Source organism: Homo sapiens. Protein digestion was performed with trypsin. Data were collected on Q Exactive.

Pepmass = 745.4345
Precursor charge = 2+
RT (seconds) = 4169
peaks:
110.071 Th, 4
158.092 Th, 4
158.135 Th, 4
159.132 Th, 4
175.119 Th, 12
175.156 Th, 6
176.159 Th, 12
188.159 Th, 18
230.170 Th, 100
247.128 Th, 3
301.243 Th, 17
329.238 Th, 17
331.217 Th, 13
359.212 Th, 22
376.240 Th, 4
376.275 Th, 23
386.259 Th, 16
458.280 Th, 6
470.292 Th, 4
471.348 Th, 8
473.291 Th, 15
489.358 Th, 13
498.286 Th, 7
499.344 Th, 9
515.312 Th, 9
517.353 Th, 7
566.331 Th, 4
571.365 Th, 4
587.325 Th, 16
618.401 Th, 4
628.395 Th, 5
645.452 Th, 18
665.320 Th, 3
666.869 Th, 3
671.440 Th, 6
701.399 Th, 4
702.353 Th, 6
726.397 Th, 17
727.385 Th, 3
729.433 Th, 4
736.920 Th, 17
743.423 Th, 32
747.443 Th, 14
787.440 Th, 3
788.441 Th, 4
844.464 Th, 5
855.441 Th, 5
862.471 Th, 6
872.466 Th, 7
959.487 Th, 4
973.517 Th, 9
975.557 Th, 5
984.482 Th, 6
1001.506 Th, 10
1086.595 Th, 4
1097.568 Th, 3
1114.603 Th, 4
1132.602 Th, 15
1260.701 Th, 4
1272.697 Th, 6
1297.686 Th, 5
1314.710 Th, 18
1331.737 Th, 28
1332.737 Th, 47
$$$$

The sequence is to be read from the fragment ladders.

Precursor: m/z 745.4345; charge: 2+; neutral mass: 1488.854 Da.

The y series is read from the C-terminus and starts from water plus a proton (19.018):
y1 376.275: +357.257 = K(+229.16)
y2 489.358: +113.083 = L/I
y3 618.401: +129.043 = E
y4 747.443: +129.042 = E
y5 862.471: +115.028 = D
y6 975.557: +113.086 = L/I
Between the last y ion and the whole peptide (MH+): 514.30 = tentatively E + R, or V + W, after taking off the terminal +229.16, order unknown

b ladder (N-terminus first), start = proton (1.007):
b1 359.212: +358.205 = E with the terminal +229.16
b2 515.312: +156.100 = R
b3 628.395: +113.083 = L/I
b4 743.423: +115.028 = D
b5 872.466: +129.043 = E
b6 1001.506: +129.040 = E
Interval from the last b ion to the full peptide (MH+ less H2O): 470.35 = tentatively K(+229.16) + L/I, order unknown

Record: peptide (+229.16)-ERLDEELK(+229.16), matched; mass 1488.855 Da, calculated. The mass differences alone cannot distinguish L from I.

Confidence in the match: 0.99
Assigned peaks: tag ion = 230.170, a1+ = 331.217, b1+ = 359.212, y1+ = 376.275, y2-H2O+ = 471.348, y2+ = 489.358, b2-NH3+ = 498.286, b2+ = 515.312, y7++ = 566.331, y3+ = 618.401, b3+ = 628.395, b4-NH3+ = 726.397, y4-H2O+ = 729.433, p-NH3++ = 736.920, b4+ = 743.423, y4+ = 747.443, y5-H2O+ = 844.464, b5-NH3+ = 855.441, y5+ = 862.471, b5+ = 872.466, a6+ = 973.517, y6+ = 975.557, b6-NH3+ = 984.482, b6+ = 1001.506, b7-NH3+ = 1097.568